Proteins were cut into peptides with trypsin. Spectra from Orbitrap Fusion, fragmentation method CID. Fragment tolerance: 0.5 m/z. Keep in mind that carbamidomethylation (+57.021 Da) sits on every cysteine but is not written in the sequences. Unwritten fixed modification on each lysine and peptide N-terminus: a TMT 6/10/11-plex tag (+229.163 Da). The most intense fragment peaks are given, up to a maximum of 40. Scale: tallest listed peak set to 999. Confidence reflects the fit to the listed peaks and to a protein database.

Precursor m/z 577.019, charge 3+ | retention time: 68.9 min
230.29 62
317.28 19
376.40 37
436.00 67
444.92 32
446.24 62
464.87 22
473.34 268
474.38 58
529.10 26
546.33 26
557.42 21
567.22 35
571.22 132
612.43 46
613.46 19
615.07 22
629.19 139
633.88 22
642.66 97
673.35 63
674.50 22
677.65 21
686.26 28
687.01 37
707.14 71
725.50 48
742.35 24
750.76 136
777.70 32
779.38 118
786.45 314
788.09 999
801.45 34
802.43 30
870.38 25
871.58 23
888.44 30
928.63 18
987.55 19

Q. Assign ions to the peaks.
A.
* 317.28 = b1
* 376.40 = y1
* 444.92 = b6²⁺
* 446.24 = b2
* 464.87 = y6²⁺
* 473.34 = y2
* 474.38 = y2 iso1
* 546.33 = a3
* 571.22 = precursor-H2O³⁺
* 612.43 = y3-NH3
* 613.46 = y3-NH3 iso1
* 629.19 = b9²⁺
* 642.66 = y9²⁺
* 673.35 = b4
* 674.50 = b4 iso1
* 707.14 = y10²⁺
* 725.50 = y4-NH3
* 801.45 = b5
* 888.44 = b6
* 928.63 = y6
* 987.55 = b7

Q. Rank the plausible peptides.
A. SEQVQSVLRPK
Confidence: 99%